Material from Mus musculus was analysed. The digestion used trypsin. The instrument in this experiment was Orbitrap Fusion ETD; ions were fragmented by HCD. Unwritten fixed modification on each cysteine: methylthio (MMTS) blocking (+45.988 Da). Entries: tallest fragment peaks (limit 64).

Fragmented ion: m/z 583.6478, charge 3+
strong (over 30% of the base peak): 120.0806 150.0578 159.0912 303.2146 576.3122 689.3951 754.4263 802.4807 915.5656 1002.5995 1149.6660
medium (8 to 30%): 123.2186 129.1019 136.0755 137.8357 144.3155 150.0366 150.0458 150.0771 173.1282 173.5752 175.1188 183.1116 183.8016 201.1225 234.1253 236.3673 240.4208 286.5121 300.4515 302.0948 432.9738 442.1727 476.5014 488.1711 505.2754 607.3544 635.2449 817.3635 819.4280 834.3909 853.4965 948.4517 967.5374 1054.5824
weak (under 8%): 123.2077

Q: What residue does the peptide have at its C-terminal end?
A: That is arginine (R).

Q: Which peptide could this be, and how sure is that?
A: INGEWFSILLASDKR [99%]

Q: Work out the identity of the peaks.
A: 1002.5995: y(9), 802.4807: y(7), 303.2146: y(2), 689.3951: y(6), 576.3122: y(5), 1149.6660: y(10), 159.0912: immonium W, 120.0806: immonium F, 915.5656: y(8), 505.2754: y(4), 175.1188: y(1), 201.1225: int. SI, 173.1282: int. SI-28, 183.1116: int. SI-18

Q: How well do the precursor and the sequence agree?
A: The theoretical m/z is 583.6492, which gives an error of -2.4 ppm.

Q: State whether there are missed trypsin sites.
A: Total missed: 1 (after K14).

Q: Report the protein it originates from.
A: Major urinary protein 4 (Mup4, P11590), residues 31 to 45.

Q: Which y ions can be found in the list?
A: y1, y2, y4, y5, y6, y7, y8, y9 and y10.